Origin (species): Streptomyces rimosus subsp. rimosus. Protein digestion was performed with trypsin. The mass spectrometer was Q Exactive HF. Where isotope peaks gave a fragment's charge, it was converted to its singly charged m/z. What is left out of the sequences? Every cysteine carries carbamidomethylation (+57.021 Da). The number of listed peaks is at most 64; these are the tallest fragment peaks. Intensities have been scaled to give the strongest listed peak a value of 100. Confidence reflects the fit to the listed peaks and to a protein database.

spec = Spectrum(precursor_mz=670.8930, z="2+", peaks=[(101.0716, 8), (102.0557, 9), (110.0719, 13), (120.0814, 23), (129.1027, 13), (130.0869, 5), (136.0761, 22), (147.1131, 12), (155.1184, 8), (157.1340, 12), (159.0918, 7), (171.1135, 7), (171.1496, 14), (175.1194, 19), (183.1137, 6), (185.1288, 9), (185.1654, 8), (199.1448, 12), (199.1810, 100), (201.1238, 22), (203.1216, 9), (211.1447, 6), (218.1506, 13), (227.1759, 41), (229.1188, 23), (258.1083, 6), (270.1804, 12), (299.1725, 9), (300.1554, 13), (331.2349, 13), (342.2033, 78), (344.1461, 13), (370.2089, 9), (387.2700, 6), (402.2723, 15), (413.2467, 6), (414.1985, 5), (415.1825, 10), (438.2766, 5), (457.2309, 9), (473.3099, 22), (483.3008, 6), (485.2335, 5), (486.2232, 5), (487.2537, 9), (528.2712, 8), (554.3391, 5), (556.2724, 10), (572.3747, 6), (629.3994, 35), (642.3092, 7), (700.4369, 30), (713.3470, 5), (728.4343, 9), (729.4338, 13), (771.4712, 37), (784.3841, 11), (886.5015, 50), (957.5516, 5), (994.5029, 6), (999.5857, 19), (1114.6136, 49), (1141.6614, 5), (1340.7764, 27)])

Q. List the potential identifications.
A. LLDLDAAGVAALAK
Est. probability: 99%

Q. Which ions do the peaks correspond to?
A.
m/z 129.1027: y1-H2O
m/z 130.0869: y1-NH3
m/z 147.1131: y1
m/z 157.1340: internal AL-CO
m/z 171.1135: internal VA
m/z 185.1288: internal AL
m/z 199.1810: a2
m/z 201.1238: y2-NH3
m/z 218.1506: y2
m/z 227.1759: b2
m/z 229.1188: internal LD
m/z 258.1083: internal DAA
m/z 299.1725: internal AAGV
m/z 300.1554: internal LDA
m/z 331.2349: y3
m/z 342.2033: b3
m/z 344.1461: internal DLD
m/z 402.2723: y4
m/z 415.1825: internal DLDA
m/z 457.2309: internal LDLD
m/z 473.3099: y5
m/z 572.3747: y6
m/z 629.3994: y7
m/z 700.4369: y8
m/z 771.4712: y9
m/z 886.5015: y10
m/z 999.5857: y11
m/z 1114.6136: y12
m/z 1340.7764: precursor

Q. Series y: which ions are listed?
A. y1, y2, y3, y4, y5, y6, y7, y8, y9, y10, y11 and y12.

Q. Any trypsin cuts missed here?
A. Zero.